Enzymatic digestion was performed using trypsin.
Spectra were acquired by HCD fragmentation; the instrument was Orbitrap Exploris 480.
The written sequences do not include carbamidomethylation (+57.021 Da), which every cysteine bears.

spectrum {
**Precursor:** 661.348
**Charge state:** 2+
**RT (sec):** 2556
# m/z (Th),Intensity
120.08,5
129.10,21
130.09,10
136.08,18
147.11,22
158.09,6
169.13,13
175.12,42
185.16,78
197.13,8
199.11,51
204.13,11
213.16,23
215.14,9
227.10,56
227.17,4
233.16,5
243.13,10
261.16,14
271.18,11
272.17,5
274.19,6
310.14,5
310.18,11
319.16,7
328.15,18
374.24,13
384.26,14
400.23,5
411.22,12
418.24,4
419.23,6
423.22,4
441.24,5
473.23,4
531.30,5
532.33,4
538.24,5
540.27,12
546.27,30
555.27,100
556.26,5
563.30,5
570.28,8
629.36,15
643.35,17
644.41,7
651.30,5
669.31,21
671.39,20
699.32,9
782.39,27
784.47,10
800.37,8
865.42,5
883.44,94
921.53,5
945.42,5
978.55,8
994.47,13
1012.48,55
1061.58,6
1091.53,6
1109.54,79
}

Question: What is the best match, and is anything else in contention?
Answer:
1. VLPETLEETYK, confident, 99%

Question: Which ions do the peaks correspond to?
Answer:
ion	m/z
y1-H2O	129.10
y1-NH3	130.09
imm(Y)	136.08
y1	147.11
a2	185.16
int TL-H2O	197.13
int PE-CO	199.11
b2	213.16
int TL	215.14
int PE	227.10
int LE	243.13
int PET-H2O	310.14
y2	310.18
int PET	328.15
y3	411.22
int ETLE	473.23
y4	540.27
y9-H2O++	546.27
y9++	555.27
int PETLE	570.28
y5-H2O	651.30
y5	669.31
int PETLEE	699.32
y6	782.39
y7-H2O	865.42
y7	883.44
y8-H2O	994.47
y8	1012.48
y9-H2O	1091.53
y9	1109.54